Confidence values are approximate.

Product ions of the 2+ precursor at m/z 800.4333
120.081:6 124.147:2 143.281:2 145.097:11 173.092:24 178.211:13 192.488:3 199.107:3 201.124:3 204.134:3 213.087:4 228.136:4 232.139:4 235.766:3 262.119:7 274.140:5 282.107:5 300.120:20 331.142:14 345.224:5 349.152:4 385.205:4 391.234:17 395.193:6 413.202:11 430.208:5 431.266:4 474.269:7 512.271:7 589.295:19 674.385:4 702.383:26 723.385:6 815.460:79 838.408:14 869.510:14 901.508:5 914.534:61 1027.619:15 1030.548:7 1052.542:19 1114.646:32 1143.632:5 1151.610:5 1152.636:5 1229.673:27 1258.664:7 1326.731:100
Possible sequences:
- TATPDSLVLIDELGR - very strong, 99%
Modified residues: none
Chemical formula: C69H118N18O25
Monoisotopic mass: 1598.8516 Da
Mass error: +0.3 ppm
Explained intensity: 71%
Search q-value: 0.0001
Protein: DNA mismatch repair protein Msh2 (LOC113498334, A0A7E5W1F4)
Order not shown by the fragments: T1-A2, G14-R15
Peak annotations: 1326.73 [y12], 815.46 [y7], 914.53 [y8], 1114.65 [y10], 1229.67 [y11], 702.38 [y6], 173.09 [b2], 300.12 [internal PDS], 589.30 [y5], 1027.62 [y9], 413.20 [internal PDSL], 145.10 [a2], 474.27 [y4], 512.27 [internal PDSLV], 345.22 [y3], 274.14 [b3], 282.11 [internal PDS-H2O], 232.14 [y2], 213.09 [internal PD], 199.11 [internal TP], 201.12 [internal SL]

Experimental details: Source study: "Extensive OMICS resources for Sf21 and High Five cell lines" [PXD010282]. The study's record names Spodoptera frugiperda and Trichoplusia ni. Digestion was done with trypsin. The software merged each recognised isotope cluster into one peak at charge 1.